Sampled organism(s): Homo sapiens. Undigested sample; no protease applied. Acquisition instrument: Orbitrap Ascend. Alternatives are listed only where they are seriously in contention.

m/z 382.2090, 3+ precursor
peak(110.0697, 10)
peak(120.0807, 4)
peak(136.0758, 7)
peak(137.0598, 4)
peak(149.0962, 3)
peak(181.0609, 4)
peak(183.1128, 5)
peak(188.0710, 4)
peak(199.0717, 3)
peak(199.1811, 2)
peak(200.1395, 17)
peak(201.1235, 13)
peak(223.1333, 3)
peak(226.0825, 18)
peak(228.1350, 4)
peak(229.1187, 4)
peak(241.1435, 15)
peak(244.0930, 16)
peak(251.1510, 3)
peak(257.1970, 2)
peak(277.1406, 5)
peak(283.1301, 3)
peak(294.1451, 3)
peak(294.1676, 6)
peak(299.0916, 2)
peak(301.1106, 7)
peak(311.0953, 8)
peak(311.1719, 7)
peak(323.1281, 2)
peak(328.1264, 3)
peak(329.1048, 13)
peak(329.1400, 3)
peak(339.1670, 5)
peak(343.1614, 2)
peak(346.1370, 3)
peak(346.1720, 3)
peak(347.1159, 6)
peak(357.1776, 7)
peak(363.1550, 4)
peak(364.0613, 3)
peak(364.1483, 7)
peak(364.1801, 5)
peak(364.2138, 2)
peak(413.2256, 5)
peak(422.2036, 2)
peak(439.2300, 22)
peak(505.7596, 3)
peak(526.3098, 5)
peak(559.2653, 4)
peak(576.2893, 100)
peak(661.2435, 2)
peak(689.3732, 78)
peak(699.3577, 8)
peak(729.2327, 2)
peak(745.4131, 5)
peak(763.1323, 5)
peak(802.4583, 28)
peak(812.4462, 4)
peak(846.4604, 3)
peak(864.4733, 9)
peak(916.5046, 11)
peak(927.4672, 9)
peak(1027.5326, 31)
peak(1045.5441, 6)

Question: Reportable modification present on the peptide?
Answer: No modification to report.

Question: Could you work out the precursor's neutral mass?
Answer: From (m/z − 1.00728) × 3 we get 1143.605 Da.

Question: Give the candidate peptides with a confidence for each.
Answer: VENLLHRTY (99%)

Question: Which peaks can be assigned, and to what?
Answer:
H immonium	110.0697
Y immonium	136.0758
int NL-CO	200.1395
a2	201.1235
int EN-H2O	226.0825
int NL	228.1350
b2	229.1187
int EN	244.0930
int LH	251.1510
y2	283.1301
int HR	294.1676
int ENL-H2O	339.1670
b3	343.1614
int ENL	357.1776
y3-NH3	422.2036
y3	439.2300
y4-NH3	559.2653
y4	576.2893
y5	689.3732
y6	802.4583
y7	916.5046
y8-H2O	1027.5326
y8	1045.5441

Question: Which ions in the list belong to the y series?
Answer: y2, y3, y4, y5, y6, y7 and y8.

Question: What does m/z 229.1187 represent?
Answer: m/z 229.1187 represents b2, namely the first 2 residues (VE), charge 1+.

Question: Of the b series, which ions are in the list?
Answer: b2 and b3.

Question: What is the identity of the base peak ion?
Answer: What appears at m/z 576.2893 is y4, namely the last 4 residues (HRTY), charge 1+.